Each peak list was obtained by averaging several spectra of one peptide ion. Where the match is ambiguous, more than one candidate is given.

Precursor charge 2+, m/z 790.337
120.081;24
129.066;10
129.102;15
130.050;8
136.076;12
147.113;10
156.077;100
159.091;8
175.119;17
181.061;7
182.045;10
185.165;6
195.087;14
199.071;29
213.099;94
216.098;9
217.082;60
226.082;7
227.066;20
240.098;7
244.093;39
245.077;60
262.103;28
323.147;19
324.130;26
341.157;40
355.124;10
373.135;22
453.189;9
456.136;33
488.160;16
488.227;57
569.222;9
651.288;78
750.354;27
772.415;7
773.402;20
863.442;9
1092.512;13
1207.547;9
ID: N(deam)EQDGGDLVYFQGH [very strong]
PTMs: deamidation on N1; Monoisotopic mass: 1578.6587 Da; Share of listed intensity explained: 76%; From protein: Pyruvate dehydrogenase E1 component (aceE, P0AFG8); Position in protein: 130-143; Residues whose order the peaks leave open: N1-E2, G5-D7
Peaks accounted for: 120.08 -> imm. F, 136.08 -> imm. Y, 156.08 -> y1, 195.09 -> y2-H2O, 213.10 -> y2, 216.10 -> internal QD-CO, 217.08 -> a2, 227.07 -> b2-H2O, 244.09 -> internal QD, 245.08 -> b2, 323.15 -> y3-H2O, 324.13 -> y3-NH3, 341.16 -> y3, 355.12 -> b3-H2O, 373.14 -> b3, 488.16 -> b4, 488.23 -> y4, 651.29 -> y5, 750.35 -> y6, 863.44 -> y7, 1092.51 -> y10, 1207.55 -> y11

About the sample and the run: Organism(s): Escherichia coli. Fragment ions were generated by HCD.